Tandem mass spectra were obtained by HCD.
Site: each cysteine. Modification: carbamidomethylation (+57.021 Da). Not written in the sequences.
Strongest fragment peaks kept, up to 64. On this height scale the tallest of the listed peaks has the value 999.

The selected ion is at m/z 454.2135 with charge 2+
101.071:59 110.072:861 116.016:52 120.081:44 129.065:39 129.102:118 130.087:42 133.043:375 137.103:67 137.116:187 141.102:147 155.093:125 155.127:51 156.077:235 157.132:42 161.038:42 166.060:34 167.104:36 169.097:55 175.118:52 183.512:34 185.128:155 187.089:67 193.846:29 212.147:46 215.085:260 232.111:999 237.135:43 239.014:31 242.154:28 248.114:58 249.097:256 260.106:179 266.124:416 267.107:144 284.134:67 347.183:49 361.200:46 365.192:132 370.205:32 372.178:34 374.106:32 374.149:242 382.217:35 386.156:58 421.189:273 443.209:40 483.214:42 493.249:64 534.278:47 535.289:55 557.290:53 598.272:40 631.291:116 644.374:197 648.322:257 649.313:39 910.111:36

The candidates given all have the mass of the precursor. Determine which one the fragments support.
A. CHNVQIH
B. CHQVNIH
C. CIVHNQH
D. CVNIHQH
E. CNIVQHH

Best fit: D

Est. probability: 98%
Fragment matches:
m/z 101.071: imm(Q)
m/z 110.072: imm(H)
m/z 133.043: a1
m/z 156.077: y1
m/z 232.111: a2
m/z 260.106: b2
m/z 266.124: y2-H2O
m/z 267.107: y2-NH3
m/z 284.134: y2
m/z 365.192: int. NIH
m/z 374.149: b3
m/z 421.189: y3
m/z 493.249: int. NIHQ
m/z 534.278: y4
m/z 631.291: y5-NH3
m/z 648.322: y5